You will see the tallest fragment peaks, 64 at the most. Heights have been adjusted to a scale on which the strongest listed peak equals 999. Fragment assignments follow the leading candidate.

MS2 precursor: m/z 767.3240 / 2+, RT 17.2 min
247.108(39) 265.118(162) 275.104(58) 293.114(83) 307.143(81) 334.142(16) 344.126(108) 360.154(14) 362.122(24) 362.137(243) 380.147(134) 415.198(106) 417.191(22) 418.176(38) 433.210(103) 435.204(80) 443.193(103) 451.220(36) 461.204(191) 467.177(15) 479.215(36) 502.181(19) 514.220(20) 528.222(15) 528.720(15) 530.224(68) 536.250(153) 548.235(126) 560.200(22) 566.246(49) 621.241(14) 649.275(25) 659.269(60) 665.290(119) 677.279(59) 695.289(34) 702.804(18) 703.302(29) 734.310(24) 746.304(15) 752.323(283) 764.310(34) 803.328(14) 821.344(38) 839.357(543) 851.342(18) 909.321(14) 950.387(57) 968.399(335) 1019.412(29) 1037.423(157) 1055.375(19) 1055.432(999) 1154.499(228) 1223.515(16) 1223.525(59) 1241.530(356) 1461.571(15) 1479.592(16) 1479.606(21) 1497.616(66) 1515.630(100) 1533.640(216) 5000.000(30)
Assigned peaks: 307.14 is y2; 435.20 is y3; 536.25 is y4; 665.29 is y5; 752.32 is y6; 839.36 is y7; 1055.43 is y9; 528.22 is y9++; 1154.50 is y10; 1241.53 is y11; 702.80 is y12++; 293.11 is b2; 380.15 is b3; 479.22 is b4; 695.29 is b6; 417.19 is y3-H2O; 418.18 is y3-NH3; 734.31 is y6-H2O; 821.34 is y7-H2O; 1037.42 is y9-H2O; 1223.53 is y11-H2O; 275.10 is b2-H2O; 362.14 is b3-H2O; 461.20 is b4-H2O; 677.28 is b6-H2O; 764.31 is b7-H2O; 851.34 is b8-H2O; 265.12 is a2; 451.22 is a4; 1533.64 is p; 528.72 is y9++ M+1; 703.30 is y12++ M+1
Candidate peptides:
1. EYSVTDSSETQC[Carbamidomethyl]K (99%)
PTMs: carbamidomethylation on C12
Calculated monoisotopic mass: 1532.6301 Da
Error: +2.2 ppm
Explained intensity: 73%
Cleavages seen: 10 of 12
Order taken from the database: T5-D6, C12-K13

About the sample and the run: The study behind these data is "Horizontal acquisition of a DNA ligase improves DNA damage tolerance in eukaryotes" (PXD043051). Sample: Adineta vaga. Sample details: material: whole animal soluble protein extract. Enzyme used for proteolysis: trypsin. MS instrument: timsTOF Pro.